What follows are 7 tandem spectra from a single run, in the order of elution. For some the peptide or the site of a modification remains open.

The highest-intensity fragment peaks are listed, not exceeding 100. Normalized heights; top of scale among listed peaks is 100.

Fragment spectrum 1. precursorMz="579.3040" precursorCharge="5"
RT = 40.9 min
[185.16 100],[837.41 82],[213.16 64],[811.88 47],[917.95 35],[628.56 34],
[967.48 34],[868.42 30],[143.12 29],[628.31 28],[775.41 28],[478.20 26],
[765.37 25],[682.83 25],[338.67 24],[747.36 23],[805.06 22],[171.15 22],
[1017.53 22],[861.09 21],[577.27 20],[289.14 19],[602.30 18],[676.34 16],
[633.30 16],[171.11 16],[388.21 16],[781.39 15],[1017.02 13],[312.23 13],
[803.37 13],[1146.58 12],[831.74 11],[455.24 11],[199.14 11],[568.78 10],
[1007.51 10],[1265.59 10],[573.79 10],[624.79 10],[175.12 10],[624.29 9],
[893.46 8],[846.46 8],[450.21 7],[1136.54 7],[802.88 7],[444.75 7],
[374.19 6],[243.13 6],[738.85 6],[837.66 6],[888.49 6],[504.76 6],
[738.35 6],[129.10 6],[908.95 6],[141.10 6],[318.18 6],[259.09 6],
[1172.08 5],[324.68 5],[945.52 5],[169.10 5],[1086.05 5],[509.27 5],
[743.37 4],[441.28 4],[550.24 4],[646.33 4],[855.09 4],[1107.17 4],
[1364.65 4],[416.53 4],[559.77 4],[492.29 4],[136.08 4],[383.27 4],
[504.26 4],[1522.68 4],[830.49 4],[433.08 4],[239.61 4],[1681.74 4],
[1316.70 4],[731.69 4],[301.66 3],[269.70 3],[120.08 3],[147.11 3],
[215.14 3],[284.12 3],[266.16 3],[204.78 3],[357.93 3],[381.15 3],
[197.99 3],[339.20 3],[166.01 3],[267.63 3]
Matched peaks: y1 +R at 175.12; y2 +E[+14.0157] at 318.18; y3 +H at 455.24; y4 +F at 602.30; y4^2 at 301.66; y5 +Y at 765.37; y6 +K at 893.46; y7 +N at 1007.51; y7^2 at 504.26; y8 +E at 1136.54; y8^2 at 568.78; y9 +E at 1265.59; y9^2 at 633.30; y10 +V at 1364.65; y10^2 at 682.83; y11^2 +E at 747.36; y12^2 +E at 811.88; y13^2 +I at 868.42; y14^2 +V at 917.95; y15^2 +V at 967.48; y16^2 +V at 1017.02; y19^3 +DGH at 781.39; y20^3 +A at 805.06; y21^3 +P at 837.41; y22^3 +A at 861.09; b2 +IV at 213.16; b3 +V at 312.23; b4 +A at 383.27; y8-H2O^2 at 559.77; y9-H2O^2 at 624.29; y11-H2O^2 at 738.35; y11-NH3^2 at 738.85; y12-H2O^2 at 802.88; y14-H2O^2 at 908.95; a2 at 185.16; internal-AP-CO at 141.10; internal-VA-CO at 143.12; internal-AP at 169.10; internal-VA at 171.11; internal-VV-CO at 171.15; internal-VV at 199.14; internal-IE-CO at 215.14; internal-IE at 243.13; internal-EE at 259.09; internal-PAD at 284.12; internal-VAPA at 339.20; internal-ADGH at 381.15; internal-PADGH at 478.20; internal-PADGHV at 577.27; imm F at 120.08; imm Y at 136.08; y9-H2O^2 M+1 at 624.79; y16^2 M+1 at 1017.53
Proposed sequence: IVVAPADGHVVVIEEVEENKYFHE[+14.0157]R [90%]

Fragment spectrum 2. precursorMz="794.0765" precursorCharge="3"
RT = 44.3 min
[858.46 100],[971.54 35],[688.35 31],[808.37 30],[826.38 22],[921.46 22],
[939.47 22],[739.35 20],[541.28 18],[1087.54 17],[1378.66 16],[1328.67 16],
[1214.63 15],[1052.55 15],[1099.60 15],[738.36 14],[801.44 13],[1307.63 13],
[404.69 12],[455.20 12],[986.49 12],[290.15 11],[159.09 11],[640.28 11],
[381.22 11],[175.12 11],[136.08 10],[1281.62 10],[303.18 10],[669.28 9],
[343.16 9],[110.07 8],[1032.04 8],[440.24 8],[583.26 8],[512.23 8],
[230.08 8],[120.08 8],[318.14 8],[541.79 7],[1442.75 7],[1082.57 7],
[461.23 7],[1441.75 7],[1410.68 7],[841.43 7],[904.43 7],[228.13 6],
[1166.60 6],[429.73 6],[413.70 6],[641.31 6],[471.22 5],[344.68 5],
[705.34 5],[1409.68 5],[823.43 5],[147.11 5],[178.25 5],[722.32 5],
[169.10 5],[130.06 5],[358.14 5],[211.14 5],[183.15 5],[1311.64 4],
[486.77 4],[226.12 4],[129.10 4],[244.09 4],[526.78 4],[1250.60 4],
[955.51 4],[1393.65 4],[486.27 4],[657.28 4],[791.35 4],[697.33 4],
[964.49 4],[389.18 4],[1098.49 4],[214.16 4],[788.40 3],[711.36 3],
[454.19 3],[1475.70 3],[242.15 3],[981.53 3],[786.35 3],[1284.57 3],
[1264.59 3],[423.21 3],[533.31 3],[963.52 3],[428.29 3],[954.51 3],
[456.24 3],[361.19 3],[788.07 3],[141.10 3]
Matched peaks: y1 +R at 175.12; y2 +Q at 303.18; y3 +H at 440.24; y4 +T at 541.28; y5 +F at 688.35; y5^2 at 344.68; y6 +L at 801.44; y7 +G at 858.46; y7^2 at 429.73; y8 +I at 971.54; y8^2 at 486.27; y9 +Q at 1099.60; y10 +D at 1214.63; y11 +N at 1328.67; y12 +L at 1441.75; y18^2 at 963.52; y19^2 +H at 1032.04; b2 +[+26.0157]-QY at 318.14; b3 +H at 455.20; b4 +G at 512.23; b5 +A at 583.26; b6 +G at 640.28; b7 +V at 739.35; b8 +S at 826.38; b8^2 at 413.70; b9 +I at 939.47; b10 +L at 1052.55; b10^2 at 526.78; b11 +N at 1166.60; b12 +D at 1281.62; b12^2 at 641.31; b13 +Q at 1409.68; b13^2 at 705.34; y3-NH3 at 423.21; y7-NH3 at 841.43; y8-NH3 at 954.51; y9-NH3 at 1082.57; y9-NH3^2 at 541.79; y11-NH3 at 1311.64; b7-NH3 at 722.32; b8-H2O at 808.37; b8-H2O^2 at 404.69; b9-H2O at 921.46; b9-H2O^2 at 461.23; b12-NH3 at 1264.59; a2 at 290.15; a7 at 711.36; precursor-H2O^3 at 788.07; precursor-NH3^3 at 788.40; internal-QI-CO at 214.16; internal-LN at 228.13; internal-ND at 230.08; internal-QI at 242.15; internal-DQ at 244.09; internal-LND at 343.16; internal-NDQ at 358.14; internal-LNDQ at 471.22; imm H at 110.07; imm F at 120.08; imm Y at 136.08; y8^2 M+1 at 486.77; b13 M+1 at 1410.68; y12 M+1 at 1442.75
Proposed sequence: [+26.0157]-QYHGAGVSILNDQIGLFTHQR [90%]

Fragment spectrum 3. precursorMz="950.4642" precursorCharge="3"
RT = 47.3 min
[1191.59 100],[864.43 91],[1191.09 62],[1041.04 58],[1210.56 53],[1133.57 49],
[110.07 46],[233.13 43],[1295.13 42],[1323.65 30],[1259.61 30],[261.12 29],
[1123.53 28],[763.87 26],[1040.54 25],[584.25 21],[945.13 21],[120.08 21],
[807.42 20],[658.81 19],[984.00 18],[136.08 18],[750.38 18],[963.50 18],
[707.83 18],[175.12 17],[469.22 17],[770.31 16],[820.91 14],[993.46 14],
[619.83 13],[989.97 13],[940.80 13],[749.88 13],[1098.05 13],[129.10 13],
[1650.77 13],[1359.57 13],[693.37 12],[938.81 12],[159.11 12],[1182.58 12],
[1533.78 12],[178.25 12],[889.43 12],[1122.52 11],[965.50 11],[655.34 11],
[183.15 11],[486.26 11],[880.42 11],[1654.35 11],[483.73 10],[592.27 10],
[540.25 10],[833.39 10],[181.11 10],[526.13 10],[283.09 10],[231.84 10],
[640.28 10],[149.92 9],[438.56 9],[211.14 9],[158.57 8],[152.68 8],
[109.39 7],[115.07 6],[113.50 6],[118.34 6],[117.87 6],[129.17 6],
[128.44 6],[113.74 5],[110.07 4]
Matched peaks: y1 +R at 175.12; y6 at 693.37; y7 +G at 750.38; y8 +G at 807.42; y9 +G at 864.43; y10 +V at 963.50; y11 +C[+57.0215] at 1123.53; y12 +S at 1210.56; y13 +L at 1323.65; y15 +PL at 1533.78; y18^2 +YRN at 984.00; y19^2 +L at 1040.54; y20^2 +D at 1098.05; y21^2 +A at 1133.57; y22^2 +D at 1191.09; y23^2 +H at 1259.61; y24^2 +A at 1295.13; b2 +[+26.0157]-SF at 261.12; b4 +AH at 469.22; b5 +D at 584.25; b7 +AD at 770.31; b11^2 at 658.81; b13^2 +PL at 763.87; b21^2 at 1122.52; y22-NH3^2 at 1182.58; a2 at 233.13; internal-PL-CO at 183.15; internal-PL at 211.14; imm H at 110.07; imm F at 120.08; imm Y at 136.08; y19^2 M+1 at 1041.04; y22^2 M+1 at 1191.59
Proposed sequence: [+26.0157]-SFAHDADLYRNPLLSC[+57.0215]VGGGSVNFAR [65%]; or none of these [35%]

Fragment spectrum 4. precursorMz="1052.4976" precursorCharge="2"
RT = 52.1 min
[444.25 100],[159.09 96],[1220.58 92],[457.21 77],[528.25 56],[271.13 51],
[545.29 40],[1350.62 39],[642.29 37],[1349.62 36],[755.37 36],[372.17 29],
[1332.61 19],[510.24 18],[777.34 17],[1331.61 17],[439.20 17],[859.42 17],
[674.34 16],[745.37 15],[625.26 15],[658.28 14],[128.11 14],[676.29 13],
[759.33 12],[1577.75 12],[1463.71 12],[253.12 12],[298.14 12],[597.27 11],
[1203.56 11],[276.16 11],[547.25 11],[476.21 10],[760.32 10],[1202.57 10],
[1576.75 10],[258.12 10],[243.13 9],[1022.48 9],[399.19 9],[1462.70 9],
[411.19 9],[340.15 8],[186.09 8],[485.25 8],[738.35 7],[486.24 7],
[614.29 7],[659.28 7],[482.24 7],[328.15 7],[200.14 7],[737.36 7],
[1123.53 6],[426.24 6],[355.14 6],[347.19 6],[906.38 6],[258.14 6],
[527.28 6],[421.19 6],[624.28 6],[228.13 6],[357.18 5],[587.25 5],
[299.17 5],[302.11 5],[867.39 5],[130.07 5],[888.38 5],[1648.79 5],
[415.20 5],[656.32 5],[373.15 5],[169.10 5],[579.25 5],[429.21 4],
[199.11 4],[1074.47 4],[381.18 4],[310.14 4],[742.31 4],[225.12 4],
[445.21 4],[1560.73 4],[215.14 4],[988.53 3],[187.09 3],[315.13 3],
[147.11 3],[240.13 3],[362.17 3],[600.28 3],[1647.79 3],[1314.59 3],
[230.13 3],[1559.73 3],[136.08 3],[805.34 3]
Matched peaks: y1 +K at 147.11; y2 +E at 276.16; y3 +A at 347.19; y4 +P at 444.25; y5 +T at 545.29; y6 +E at 674.34; y7 +A at 745.37; y8 +N at 859.42; y9 +Y at 1022.48; y10 +T at 1123.53; y11 +P at 1220.58; y12 +E at 1349.62; y13 +I at 1462.70; y14 +N at 1576.75; y15 +A at 1647.79; b2 +[+42.0106]-ID at 271.13; b3 +W at 457.21; b4 +A at 528.25; b5 +N at 642.29; b6 +I at 755.37; y2-H2O at 258.14; y4-H2O at 426.24; y5-H2O at 527.28; y6-H2O at 656.32; y11-H2O at 1202.57; y11-NH3 at 1203.56; y12-H2O at 1331.61; b2-H2O at 253.12; b3-H2O at 439.20; b4-H2O at 510.24; b5-H2O at 624.28; b5-NH3 at 625.26; b6-H2O at 737.36; b7-NH3 at 867.39; a1 at 128.11; a2 at 243.13; a3 at 429.21; a5 at 614.29; internal-PA at 169.10; internal-AN at 186.09; internal-PT at 199.11; internal-NI-CO at 200.14; internal-NI at 228.13; internal-WA-CO at 230.13; internal-WA at 258.12; internal-PAE at 298.14; internal-ANI at 299.17; internal-DW at 302.11; internal-EPT-H2O at 310.14; internal-NAE at 315.13; internal-EPT at 328.15; internal-NIE at 357.18; internal-PTY at 362.17; internal-WAN at 372.17; internal-DWA at 373.15; internal-AETP at 399.19; internal-PTYN at 476.21; internal-WANI at 485.25; internal-PTYNA at 547.25; internal-PTYNAE at 676.29; imm Y at 136.08; imm W at 159.09; y12-H2O M+1 at 1332.61; y12 M+1 at 1350.62; y13 M+1 at 1463.71; y14 M+1 at 1577.75; y15 M+1 at 1648.79
Proposed sequence: [+42.0106]-IDWANIEPTYNAETPAEK [50%]; or none of these [50%]

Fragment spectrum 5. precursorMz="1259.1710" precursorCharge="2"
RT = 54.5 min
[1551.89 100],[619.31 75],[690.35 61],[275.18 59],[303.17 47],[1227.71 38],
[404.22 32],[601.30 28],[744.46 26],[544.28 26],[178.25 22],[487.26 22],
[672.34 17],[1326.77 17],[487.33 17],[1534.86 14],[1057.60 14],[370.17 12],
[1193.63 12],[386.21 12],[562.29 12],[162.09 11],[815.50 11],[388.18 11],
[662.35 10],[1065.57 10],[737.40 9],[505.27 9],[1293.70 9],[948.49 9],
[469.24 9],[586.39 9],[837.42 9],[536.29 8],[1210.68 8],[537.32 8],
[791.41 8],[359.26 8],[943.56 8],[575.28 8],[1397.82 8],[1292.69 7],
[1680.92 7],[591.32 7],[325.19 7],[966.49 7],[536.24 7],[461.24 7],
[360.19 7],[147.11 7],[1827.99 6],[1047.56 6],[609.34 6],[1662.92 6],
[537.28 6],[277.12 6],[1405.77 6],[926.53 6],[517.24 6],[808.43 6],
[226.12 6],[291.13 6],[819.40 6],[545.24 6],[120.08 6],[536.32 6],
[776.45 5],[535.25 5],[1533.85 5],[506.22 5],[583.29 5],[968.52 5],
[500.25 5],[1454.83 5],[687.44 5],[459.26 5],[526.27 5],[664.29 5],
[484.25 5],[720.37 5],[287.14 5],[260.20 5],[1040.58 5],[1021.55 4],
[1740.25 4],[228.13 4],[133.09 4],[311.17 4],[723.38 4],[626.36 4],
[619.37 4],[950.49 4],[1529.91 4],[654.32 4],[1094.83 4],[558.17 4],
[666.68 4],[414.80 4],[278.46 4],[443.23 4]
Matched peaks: y1 +K at 147.11; y2 +L at 260.20; y3 +V at 359.26; y4 +Q at 487.33; y5 +V at 586.39; y6 +T at 687.44; y7 +G at 744.46; y8 +A at 815.50; y9 +Q at 943.56; y10 +N at 1057.60; y12 +GL at 1227.71; y13 +V at 1326.77; y14 +A at 1397.82; y15 +G at 1454.83; y16 +P at 1551.89; y16^2 at 776.45; y17 +E at 1680.92; y18 +F at 1827.99; b2 +[+26.0157]-LY at 303.17; b3 +T at 404.22; b4 +T at 505.27; b5 +G at 562.29; b6 +G at 619.31; b7 +A at 690.35; b8 +F at 837.42; y9-NH3 at 926.53; y10-NH3 at 1040.58; y12-NH3 at 1210.68; y16-NH3 at 1534.86; y17-H2O at 1662.92; b3-H2O at 386.21; b4-H2O at 487.26; b5-H2O at 544.28; b6-H2O at 601.30; b7-H2O at 672.34; b8-H2O at 819.40; a2 at 275.18; a6 at 591.32; a7 at 662.35; internal-PGA at 226.12; internal-LN at 228.13; internal-FE at 277.12; internal-TGGA at 287.14; internal-PGAV at 325.19; imm F at 120.08
Proposed sequence: [+26.0157]-LYTTGGAFEPGAVGLNQAGTVQVLK [90%]

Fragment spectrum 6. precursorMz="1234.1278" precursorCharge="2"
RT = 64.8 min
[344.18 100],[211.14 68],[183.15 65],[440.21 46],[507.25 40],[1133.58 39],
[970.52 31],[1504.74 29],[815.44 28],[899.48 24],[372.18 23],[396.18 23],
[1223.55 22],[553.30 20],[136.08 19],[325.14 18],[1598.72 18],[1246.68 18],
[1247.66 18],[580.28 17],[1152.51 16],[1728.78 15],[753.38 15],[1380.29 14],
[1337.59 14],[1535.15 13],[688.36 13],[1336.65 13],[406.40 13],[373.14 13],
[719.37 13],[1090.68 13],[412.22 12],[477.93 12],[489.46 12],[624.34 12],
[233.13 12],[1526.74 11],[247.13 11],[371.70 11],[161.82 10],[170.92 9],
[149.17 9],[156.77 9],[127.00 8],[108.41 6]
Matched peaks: y2 +ID at 247.13; y3 +P at 344.18; y4 +Y at 507.25; b8 at 899.48; b9 +A at 970.52; b10 +Y at 1133.58; b11 +L at 1246.68; b12^2 +E at 688.36; b13 +E at 1504.74; internal-LEE at 372.18; internal-DEQ at 373.14; imm Y at 136.08
Proposed sequence: KLTADEQIAYLEELITEYPID [90%]

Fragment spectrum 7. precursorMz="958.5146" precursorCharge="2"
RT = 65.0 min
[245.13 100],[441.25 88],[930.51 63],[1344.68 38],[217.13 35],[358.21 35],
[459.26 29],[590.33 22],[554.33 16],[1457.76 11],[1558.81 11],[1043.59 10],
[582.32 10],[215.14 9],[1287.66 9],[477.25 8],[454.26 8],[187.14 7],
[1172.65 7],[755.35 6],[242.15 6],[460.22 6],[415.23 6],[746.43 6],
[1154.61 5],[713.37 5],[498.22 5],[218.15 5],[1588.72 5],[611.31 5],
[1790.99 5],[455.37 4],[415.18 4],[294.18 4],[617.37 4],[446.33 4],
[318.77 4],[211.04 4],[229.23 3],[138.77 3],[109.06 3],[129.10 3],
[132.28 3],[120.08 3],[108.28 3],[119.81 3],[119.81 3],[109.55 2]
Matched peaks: y2 +AK at 218.15; y4 +QM at 477.25; y5 +L at 590.33; y9 at 930.51; y10 +L at 1043.59; y12 +DE at 1287.66; y13 +G at 1344.68; y14 +I at 1457.76; y15 +T at 1558.81; b2 +[+26.0157]-FA at 245.13; b3 +I at 358.21; b4 +T at 459.26; y1-H2O at 129.10; y4-NH3 at 460.22; y11-H2O at 1154.61; b4-H2O at 441.25; b5-H2O at 554.33; a2 at 217.13; internal-IT-CO at 187.14; internal-IT at 215.14; internal-LQ at 242.15; internal-IGDE at 415.18; internal-PSGVL at 454.26; internal-PSGVLQ at 582.32; imm F at 120.08
Proposed sequence: [+26.0157]-FAITIGDELPSGVLQMAK [85%]; or none of these [15%]

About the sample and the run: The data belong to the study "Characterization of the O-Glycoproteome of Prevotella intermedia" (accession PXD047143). The origin of the sample is Prevotella intermedia ATCC 25611 = DSM 20706. Prevotella intermedia was fractionated into membrane, soluble, detergent-extracted inner membrane and outer membrane vesicle samples to characterise its O-glycoproteome. Some membrane and vesicle samples were partially deglycosylated with trifluoromethanesulfonic acid. Proteins were separated by SDS-PAGE into 12 gel segments, digested and analysed by LC-MS/MS. Digested with trypsin. Analysis was carried out on Orbitrap Fusion Lumos.